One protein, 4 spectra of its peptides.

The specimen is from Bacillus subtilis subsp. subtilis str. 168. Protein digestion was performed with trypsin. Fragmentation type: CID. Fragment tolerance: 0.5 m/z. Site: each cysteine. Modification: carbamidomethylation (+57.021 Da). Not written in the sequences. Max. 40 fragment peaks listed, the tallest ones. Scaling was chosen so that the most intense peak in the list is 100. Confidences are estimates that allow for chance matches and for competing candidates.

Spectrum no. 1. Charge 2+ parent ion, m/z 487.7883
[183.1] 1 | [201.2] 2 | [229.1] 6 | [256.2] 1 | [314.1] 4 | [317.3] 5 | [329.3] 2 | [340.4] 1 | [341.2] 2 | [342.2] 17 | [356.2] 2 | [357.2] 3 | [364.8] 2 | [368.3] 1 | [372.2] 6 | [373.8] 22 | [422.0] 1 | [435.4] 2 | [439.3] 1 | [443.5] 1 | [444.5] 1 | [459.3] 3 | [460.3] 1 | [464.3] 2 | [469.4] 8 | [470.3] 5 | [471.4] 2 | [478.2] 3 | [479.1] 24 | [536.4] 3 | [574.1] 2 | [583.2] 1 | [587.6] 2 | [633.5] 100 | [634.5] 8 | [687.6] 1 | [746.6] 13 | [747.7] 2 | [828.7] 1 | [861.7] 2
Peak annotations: [(229.1, "b2"), (317.3, "y5 2+"), (342.2, "b3"), (373.8, "y6 2+"), (435.4, "y3"), (479.1, "precursor-H2O 2+"), (536.4, "y4"), (633.5, "y5"), (634.5, "y5 iso1"), (746.6, "y6"), (747.7, "y6 iso1")]
Call: LDIPTFLR
Confidence in the match: 0.99

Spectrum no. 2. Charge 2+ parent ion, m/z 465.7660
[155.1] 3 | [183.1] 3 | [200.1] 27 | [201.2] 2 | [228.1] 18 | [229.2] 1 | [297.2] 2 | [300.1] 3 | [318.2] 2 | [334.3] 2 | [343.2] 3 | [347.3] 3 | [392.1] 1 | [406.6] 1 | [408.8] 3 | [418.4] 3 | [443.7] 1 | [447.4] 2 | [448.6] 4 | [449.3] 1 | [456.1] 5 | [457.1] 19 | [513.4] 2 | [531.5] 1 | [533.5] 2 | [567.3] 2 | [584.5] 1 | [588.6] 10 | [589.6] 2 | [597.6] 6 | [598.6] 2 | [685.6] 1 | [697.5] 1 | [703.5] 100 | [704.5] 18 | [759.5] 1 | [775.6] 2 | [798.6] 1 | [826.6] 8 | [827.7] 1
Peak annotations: [(200.1, "a2"), (228.1, "b2"), (343.2, "b3"), (347.3, "y3"), (408.8, "y8 2+"), (418.4, "y4"), (457.1, "precursor-H2O 2+"), (588.6, "y6"), (589.6, "y6 iso1"), (703.5, "y7"), (704.5, "y7 iso1")]
Call: NIDGLASIK
Confidence in the match: 0.99

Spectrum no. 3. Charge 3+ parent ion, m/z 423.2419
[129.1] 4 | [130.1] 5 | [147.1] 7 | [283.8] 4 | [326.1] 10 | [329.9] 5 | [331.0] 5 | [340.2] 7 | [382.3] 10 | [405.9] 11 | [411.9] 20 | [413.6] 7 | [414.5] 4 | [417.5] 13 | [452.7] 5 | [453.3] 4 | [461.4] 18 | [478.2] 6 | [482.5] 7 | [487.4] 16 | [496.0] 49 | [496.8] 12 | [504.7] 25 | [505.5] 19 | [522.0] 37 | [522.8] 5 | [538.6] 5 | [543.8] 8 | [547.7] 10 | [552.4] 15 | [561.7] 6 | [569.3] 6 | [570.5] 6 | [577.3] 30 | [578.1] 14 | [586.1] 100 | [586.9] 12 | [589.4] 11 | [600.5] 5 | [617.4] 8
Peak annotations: [(129.1, "y1-H2O"), (130.1, "y1-NH3"), (147.1, "y1"), (283.8, "b5 2+"), (340.2, "b6 2+"), (382.3, "b3"), (417.5, "precursor-H2O 3+"), (461.4, "b8 2+"), (496.0, "b9-H2O 2+"), (504.7, "b9 2+"), (522.0, "y9 2+"), (552.4, "b10-H2O 2+"), (586.1, "y10 2+"), (589.4, "y5")]
Call: PQRPSLNQSIK
Confidence in the match: 0.99

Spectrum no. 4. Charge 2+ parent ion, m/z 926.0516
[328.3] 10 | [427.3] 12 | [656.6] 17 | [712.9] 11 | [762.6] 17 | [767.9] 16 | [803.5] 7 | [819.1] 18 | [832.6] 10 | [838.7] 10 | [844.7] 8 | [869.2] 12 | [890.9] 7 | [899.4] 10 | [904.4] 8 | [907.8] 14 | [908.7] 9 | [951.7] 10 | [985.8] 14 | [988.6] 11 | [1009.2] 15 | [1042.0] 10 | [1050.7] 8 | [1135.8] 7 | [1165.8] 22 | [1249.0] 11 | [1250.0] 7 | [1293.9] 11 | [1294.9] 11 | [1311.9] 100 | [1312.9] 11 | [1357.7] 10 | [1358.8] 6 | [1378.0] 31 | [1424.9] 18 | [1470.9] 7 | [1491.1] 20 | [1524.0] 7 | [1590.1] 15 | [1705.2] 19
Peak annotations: [(328.3, "b3"), (427.3, "b4"), (656.6, "y11 2+"), (712.9, "y12 2+"), (762.6, "y13 2+"), (819.1, "y14 2+"), (985.8, "y8"), (1135.8, "b10"), (1249.0, "b11"), (1250.0, "b11 iso1"), (1293.9, "y11-H2O"), (1294.9, "y11-NH3"), (1311.9, "y11"), (1312.9, "y11 iso1"), (1378.0, "b12"), (1424.9, "y12"), (1491.1, "b13"), (1524.0, "y13"), (1590.1, "b14"), (1705.2, "b15")]
Call: TLIVIPNDRILEIVDK
Confidence in the match: 0.99

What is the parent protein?
Cell division protein FtsZ (ftsZ, P17865).

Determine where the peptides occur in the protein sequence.
NIDGLASIK (7-15), TLIVIPNDRILEIVDK (160-175), PQRPSLNQSIK (325-335), LDIPTFLR (369-376).

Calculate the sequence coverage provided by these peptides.
They cover 44 of 382 residues (12%).